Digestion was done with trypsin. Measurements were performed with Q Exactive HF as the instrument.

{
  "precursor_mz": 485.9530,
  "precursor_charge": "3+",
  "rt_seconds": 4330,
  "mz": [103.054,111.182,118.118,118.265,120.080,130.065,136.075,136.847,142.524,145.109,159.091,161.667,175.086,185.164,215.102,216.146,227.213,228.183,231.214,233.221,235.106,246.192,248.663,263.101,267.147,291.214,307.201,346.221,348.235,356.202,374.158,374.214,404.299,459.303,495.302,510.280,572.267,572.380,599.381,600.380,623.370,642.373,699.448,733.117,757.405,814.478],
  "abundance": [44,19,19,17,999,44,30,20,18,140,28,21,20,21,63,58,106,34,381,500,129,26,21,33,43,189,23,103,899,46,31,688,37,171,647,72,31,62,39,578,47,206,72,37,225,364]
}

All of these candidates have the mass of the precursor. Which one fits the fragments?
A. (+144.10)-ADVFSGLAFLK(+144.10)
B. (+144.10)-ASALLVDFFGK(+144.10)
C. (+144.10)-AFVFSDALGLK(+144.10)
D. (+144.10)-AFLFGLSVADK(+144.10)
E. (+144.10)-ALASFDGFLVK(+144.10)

Answer: B, (+144.10)-ASALLVDFFGK(+144.10). b and y ion matches: 3 for A, 10 for B, 3 for C, 3 for D and 2 for E.

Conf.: confident
Peak labels: 291.214 = y1+; 348.235 = y2+; 495.302 = y3+; 642.373 = y4+; 757.405 = y5+; 216.146 = b1+; 374.214 = b3+; 600.380 = b5+; 699.448 = b6+; 814.478 = b7+; 356.202 = b3-H2O+; 346.221 = a3+; 215.102 = internal VD; 235.106 = internal DF-CO; 263.101 = internal DF; 120.080 = imm. F; 145.109 = cleaved tag